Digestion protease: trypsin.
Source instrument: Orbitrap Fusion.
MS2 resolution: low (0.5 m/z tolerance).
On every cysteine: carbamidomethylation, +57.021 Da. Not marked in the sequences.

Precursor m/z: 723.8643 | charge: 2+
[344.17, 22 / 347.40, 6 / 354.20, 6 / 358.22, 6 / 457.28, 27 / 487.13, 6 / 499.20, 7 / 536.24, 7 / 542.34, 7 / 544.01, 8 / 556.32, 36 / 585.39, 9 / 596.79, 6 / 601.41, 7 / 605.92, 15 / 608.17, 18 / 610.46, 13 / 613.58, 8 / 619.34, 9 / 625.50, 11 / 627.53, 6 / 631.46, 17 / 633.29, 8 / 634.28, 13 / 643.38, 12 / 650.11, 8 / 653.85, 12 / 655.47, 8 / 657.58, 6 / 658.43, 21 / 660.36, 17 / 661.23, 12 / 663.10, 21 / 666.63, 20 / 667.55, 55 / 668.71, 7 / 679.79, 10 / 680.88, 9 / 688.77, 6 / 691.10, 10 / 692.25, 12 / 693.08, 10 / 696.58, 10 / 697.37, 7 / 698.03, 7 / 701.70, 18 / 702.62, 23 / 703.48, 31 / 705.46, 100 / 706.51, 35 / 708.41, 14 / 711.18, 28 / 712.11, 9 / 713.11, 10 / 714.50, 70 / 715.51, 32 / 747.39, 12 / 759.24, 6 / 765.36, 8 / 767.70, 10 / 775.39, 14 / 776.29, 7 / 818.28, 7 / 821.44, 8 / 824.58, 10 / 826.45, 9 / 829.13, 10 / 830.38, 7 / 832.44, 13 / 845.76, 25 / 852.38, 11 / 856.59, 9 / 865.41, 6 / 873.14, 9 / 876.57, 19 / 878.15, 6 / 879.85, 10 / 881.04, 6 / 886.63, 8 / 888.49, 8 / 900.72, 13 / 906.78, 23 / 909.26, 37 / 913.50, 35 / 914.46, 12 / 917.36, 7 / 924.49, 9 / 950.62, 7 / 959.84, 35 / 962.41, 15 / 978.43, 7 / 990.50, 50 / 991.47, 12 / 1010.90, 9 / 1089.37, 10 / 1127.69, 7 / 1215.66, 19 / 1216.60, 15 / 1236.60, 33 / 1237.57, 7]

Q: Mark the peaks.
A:
y6 660.36
y7 775.39
y8 876.57
y9 990.50
y11 1236.60
y12^2 667.55
b3 358.22
b4 457.28
b11 1215.66
y6-17 643.38
prec-18^2 714.50
y7 M+1 776.29
y9 M+1 991.47
b11 M+1 1216.60
y11 M+1 1237.57

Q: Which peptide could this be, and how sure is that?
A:
* LPFVNTDLEADGR 0.99

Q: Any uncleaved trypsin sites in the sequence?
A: There are none.